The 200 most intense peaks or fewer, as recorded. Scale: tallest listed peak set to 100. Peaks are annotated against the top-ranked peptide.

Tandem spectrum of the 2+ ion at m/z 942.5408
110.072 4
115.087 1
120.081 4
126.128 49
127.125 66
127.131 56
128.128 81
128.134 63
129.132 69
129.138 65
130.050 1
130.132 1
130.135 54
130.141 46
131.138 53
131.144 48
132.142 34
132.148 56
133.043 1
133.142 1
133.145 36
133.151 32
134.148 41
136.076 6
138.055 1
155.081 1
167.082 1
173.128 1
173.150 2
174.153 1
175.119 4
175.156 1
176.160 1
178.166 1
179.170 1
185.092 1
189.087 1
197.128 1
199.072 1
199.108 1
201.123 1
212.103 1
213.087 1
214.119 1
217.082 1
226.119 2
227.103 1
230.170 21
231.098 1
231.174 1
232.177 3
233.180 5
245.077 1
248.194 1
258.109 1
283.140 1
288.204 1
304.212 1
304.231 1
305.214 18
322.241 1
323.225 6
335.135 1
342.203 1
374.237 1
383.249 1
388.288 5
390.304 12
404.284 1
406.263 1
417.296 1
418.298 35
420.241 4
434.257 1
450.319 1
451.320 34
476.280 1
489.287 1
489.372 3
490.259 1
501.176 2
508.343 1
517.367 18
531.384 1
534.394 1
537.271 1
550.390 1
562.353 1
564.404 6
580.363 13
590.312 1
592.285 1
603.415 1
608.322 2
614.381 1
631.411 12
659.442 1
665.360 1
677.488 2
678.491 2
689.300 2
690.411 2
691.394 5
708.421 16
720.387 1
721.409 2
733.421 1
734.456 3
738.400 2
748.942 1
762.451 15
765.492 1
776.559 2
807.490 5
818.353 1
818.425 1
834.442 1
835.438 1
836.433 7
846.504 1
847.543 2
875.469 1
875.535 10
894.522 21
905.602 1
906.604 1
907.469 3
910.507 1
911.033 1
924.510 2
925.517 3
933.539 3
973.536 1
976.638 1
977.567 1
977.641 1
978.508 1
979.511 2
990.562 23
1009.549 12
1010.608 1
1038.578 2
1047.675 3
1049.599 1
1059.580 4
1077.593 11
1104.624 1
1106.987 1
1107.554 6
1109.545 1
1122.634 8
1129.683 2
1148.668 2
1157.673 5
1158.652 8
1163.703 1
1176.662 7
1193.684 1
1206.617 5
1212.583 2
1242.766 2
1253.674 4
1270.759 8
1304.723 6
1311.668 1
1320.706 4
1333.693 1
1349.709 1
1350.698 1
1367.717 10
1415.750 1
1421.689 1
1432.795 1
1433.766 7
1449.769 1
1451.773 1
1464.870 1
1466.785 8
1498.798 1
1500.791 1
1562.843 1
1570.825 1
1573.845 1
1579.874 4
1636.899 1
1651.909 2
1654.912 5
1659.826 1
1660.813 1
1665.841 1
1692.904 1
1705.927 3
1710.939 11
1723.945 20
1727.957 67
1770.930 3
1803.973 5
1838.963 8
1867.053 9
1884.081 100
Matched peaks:
- 1884.081: parent+
- 128.128: reporter
- 129.132: reporter
- 127.125: reporter
- 129.138: reporter
- 128.134: reporter
- 127.131: reporter
- 132.148: reporter
- 130.135: reporter
- 131.138: reporter
- 126.128: reporter
- 131.144: reporter
- 130.141: reporter
- 134.148: reporter
- 133.145: reporter
- 418.298: b1+
- 132.142: reporter
- 451.320: y1+
- 133.151: reporter
- 990.562: b6+
- 894.522: y5+
- 305.214: intact tag
- 517.367: b2+
- 708.421: y3+
- 762.451: b4+
- 580.363: y2+
- 631.411: b3+
- 390.304: a1+
- 1009.549: y6+
- 1077.593: b7+
- 875.535: b5+
- 1367.717: y9+
- 1158.652: b8-H2O+
- 1122.634: y7+
- 1466.785: y10+
- 1433.766: b10+
- 1176.662: b8+
- 1304.723: b9+
- 807.490: y4+
- 691.394: y3-NH3+
- 1253.674: y8+
- 1059.580: b7-H2O+
- 734.456: a4+
- 933.539: parent-H2O++
- 489.372: a2+
- 1148.668: a8+
- 690.411: y3-H2O+
- 847.543: a5+
- 562.353: y2-H2O+
- 603.415: a3+
- 1350.698: y9-NH3+
- 1049.599: a7+
- 130.132: reporter
- 214.119: internal VN
- 1349.709: y9-H2O+
- 258.109: internal QE
- 1104.624: y7-H2O+
- 973.536: b6-NH3+
- 614.381: b3-NH3+
- 1415.750: b10-H2O+
- 133.142: reporter
- 1449.769: y10-NH3+
Top hit: (tmtpro)-LVNMLDSVQEK(tmtpro) (0.99)
PTMs: a TMTpro tag on the N-terminus and a TMTpro tag on K11
Elemental formula: C70[13C]14H144N16[15N]4O25S
Precursor mass error: -0.7 ppm
Backbone bonds with an ion: 10 of 10
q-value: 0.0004
Protein: Caveolae-associated protein 2 (CAVIN2, A0A9F2N561)
Protein positions: 67-77
Species: Python bivittatus
Precursor neutral mass: 1883.067 Da

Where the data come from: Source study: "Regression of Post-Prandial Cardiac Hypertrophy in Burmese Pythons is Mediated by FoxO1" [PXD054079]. Sample organism: Python bivittatus. Digestion protease: trypsin. Note that the instrument was Q Exactive HF-X. These are deconvoluted peaks, so an ion of higher charge, the precursor included, can appear at its 1+ m/z.